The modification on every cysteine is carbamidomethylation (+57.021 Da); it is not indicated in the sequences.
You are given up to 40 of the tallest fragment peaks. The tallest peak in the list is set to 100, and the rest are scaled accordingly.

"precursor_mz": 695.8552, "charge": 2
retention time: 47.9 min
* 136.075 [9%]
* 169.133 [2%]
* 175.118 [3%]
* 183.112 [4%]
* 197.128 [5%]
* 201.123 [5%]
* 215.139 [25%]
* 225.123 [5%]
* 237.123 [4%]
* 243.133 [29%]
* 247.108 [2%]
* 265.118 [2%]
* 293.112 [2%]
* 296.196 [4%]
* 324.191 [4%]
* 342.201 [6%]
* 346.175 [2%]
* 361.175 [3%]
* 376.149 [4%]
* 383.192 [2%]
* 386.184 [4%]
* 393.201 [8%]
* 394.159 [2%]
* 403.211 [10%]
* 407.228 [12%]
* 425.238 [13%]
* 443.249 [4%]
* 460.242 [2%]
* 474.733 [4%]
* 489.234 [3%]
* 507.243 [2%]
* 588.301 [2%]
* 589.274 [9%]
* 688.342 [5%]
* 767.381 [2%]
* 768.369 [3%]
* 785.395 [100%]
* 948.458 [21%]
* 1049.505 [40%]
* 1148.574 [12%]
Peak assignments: {"175.118": "y1 +R", "403.211": "y3 +PM", "589.274": "y5 +GE", "688.342": "y6 +V", "785.395": "y7 +P", "393.201": "y7++", "948.458": "y8 +Y", "474.733": "y8++", "1049.505": "y9 +T", "1148.574": "y10 +V", "243.133": "b2 +EL", "342.201": "b3 +V", "443.249": "b4 +T", "386.184": "y3-NH3", "767.381": "y7-H2O", "768.369": "y7-NH3", "225.123": "b2-H2O", "324.191": "b3-H2O", "425.238": "b4-H2O", "588.301": "b5-H2O", "215.139": "a2", "169.133": "int PV-CO", "183.112": "int VT-H2O", "197.128": "int PV", "201.123": "int VT", "237.123": "int TY-CO", "247.108": "int TY-H2O", "265.118": "int TY", "383.192": "int PVGE", "136.075": "imm(Y)"}
Call: ELVTYPVGEPMR, firm, 99%
Mods: none
Intensity explained: 90%
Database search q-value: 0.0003
Order not shown by the fragments: E1-L2, G8-E9, P10-M11

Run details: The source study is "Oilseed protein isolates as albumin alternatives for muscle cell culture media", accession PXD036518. Sample details: organism: Brassica napus; material: rapeseed protein isolate; extract: alkaline extraction, acid precipitation, soluble at pH 7.2, ultrafiltration 3 kDa. Digestion was done with trypsin. Peptides were fragmented with HCD and the spectra were recorded on Orbitrap Exploris 480.